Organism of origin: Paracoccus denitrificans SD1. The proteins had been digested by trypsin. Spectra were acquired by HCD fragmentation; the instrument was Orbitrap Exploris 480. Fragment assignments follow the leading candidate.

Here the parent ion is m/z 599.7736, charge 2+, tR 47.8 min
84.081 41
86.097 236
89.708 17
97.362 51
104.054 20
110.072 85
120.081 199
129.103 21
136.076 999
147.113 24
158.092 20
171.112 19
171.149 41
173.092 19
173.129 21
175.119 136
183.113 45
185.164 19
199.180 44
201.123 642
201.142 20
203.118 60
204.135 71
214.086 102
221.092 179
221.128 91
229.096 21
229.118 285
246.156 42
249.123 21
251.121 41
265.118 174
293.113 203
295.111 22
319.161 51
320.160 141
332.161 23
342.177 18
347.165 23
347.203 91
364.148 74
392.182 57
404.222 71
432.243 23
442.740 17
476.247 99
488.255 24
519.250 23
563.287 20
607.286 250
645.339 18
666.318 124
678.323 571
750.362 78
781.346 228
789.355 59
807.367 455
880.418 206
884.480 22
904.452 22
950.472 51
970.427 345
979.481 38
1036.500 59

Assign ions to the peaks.
mz,ion
175.119,y(1)
246.156,y(2)
347.203,y(3)
476.247,y(4)
607.286,y(5)
678.323,y(6)
807.367,y(7)
970.427,y(8)
229.118,b(2)
392.182,b(3)
158.092,y(1)-17
789.355,y(7)-18
201.123,a(2)
173.092,int TA
265.118,int YE-28
293.113,int YE
364.148,int YEA
86.097,immonium L/I
104.054,immonium M
136.076,immonium Y

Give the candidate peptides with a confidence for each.
1. DLYEAMETAR (99%)
Likely co-fragmented peptide: YGVVDFDATGR (2+, m/z 600.29): b(2) 221.092, b(3) 320.160, y(4) 404.222, y(5) 519.250, y(6) 666.318, y(7) 781.346, y(8) 880.418, y(9) 979.481, y(10) 1036.500